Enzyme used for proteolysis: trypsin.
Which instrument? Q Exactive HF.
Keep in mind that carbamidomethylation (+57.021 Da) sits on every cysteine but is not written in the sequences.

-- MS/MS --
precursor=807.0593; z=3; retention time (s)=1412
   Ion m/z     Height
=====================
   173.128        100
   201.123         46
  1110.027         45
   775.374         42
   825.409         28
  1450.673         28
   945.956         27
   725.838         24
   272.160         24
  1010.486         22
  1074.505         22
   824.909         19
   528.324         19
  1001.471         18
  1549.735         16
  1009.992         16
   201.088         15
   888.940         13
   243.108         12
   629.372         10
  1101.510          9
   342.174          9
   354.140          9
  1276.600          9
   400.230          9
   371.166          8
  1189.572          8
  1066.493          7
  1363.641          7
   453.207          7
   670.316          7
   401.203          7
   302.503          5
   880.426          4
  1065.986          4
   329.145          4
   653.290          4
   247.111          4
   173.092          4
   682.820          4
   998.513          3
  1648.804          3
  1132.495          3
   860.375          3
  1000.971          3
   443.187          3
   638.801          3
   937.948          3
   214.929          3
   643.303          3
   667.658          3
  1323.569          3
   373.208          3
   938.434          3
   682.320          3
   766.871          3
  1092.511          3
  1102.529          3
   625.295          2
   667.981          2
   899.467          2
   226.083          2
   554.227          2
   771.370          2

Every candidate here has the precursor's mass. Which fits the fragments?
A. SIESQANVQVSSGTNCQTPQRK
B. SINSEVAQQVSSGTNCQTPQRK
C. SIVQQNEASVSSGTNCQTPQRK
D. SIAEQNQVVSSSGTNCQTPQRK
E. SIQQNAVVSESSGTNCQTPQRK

D
Count the b and y ions that match: 10 for A, 9 for B, 11 for C, 23 for D and 9 for E.

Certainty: 0.99
Fragment annotation: 173.128 a2, 201.123 b2, 1110.027 y20++, 775.374 y14++, 825.409 y15++ isotope, 1450.673 y13, 945.956 y17++, 725.838 y13++, 272.160 b3, 1010.486 y18++ isotope, 1074.505 y19++, 824.909 y15++, 528.324 y4, 1001.471 y18-NH3++, 1549.735 y14, 1009.992 y18++, 201.088 int(AE), 888.940 y16++, 243.108 int(QN), 629.372 y5, 1101.510 y20-NH3++, 1276.600 y11, 371.166 int(QNQ), 1189.572 y10, 1066.493 y19-NH3++ isotope, 1363.641 y12, 401.203 b4, 880.426 y16-NH3++, 1065.986 y19-NH3++, 329.145 int(AEQ), 173.092 int(AE-CO), 682.820 y12++ isotope, 1648.804 y15, 1000.971 y18-H2O++, 443.187 int(AEQN), 638.801 y11++, 643.303 b6, 373.208 a4, 682.320 y12++, 625.295 b6-H2O, 771.370 b7